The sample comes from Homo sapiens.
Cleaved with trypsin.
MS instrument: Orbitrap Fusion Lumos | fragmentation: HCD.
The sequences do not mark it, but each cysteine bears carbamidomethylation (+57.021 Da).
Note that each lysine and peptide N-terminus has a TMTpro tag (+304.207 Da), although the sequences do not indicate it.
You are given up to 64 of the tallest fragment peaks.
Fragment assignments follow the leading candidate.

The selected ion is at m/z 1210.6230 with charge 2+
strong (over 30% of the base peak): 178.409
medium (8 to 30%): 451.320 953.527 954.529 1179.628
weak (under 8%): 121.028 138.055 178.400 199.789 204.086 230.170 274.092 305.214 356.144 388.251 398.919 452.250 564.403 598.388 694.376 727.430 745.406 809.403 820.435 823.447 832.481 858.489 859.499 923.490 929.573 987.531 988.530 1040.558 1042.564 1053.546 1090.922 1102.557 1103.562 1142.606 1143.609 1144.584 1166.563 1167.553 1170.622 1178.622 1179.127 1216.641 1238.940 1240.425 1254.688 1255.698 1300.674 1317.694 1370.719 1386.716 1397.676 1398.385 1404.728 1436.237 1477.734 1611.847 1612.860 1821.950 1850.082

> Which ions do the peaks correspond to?
451.320 y1, 598.388 y2, 727.430 y3, 953.527 y5, 1040.558 y6, 1254.688 y8, 1611.847 y11, 452.250 b1, 694.376 b3, 809.403 b4, 1166.563 b7, 745.406 b4-CH4SO, 858.489 b5-CH4SO, 987.531 b6-CH4SO, 1102.557 b7-CH4SO, 1178.622 parent-CH4SO++, 305.214 whole tag, 859.499 b5-CH4SO M+1, 954.529 y5 M+1, 988.530 b6-CH4SO M+1, 1179.127 parent-CH4SO++ M+1, 1612.860 y11 M+1

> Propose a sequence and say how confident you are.
M[Oxidation]LEDLEDLTSPEEFK
Probability: 99%
Could also be: -

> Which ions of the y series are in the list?
y1, y2, y3, y5, y6, y8 and y11.